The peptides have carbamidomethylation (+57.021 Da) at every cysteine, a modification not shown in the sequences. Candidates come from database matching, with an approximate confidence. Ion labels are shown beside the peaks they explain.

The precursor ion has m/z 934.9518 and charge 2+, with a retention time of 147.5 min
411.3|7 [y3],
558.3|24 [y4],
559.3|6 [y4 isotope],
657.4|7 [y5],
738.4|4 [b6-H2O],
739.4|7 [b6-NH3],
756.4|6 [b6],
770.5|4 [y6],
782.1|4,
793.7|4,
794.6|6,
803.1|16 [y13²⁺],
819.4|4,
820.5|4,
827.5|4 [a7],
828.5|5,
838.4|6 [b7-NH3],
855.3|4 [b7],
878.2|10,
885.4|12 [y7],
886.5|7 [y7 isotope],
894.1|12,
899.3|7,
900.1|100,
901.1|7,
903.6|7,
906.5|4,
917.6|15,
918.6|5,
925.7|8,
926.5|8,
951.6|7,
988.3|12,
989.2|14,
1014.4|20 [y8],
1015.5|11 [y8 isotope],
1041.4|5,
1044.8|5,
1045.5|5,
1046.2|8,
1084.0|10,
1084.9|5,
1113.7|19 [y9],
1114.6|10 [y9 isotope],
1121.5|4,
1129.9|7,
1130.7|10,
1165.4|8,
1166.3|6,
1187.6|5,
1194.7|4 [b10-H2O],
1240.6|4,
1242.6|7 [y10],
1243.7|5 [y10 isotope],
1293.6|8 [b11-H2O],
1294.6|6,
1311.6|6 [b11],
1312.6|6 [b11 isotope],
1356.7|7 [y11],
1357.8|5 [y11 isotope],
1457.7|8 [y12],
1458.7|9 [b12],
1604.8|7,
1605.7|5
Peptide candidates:
1. TYFTNEVEDLVFYTK, probability 99%
Modified residues: none
Calculated mass: 1867.8880 Da
Precursor mass error: +0.6 ppm
Explained intensity: 41%
Residues the ladder does not order: T1-Y2, Y13-K15

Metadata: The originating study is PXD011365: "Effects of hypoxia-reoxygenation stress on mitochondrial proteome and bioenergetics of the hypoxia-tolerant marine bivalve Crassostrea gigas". Taxonomy: Magallana gigas. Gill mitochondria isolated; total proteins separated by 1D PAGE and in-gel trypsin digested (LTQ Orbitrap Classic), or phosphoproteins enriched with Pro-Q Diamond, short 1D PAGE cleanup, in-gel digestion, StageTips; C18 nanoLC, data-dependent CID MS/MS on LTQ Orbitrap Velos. Protein digestion was performed with trypsin. Method used for fragmentation: CID. MS2 resolution: low (0.5 m/z tolerance).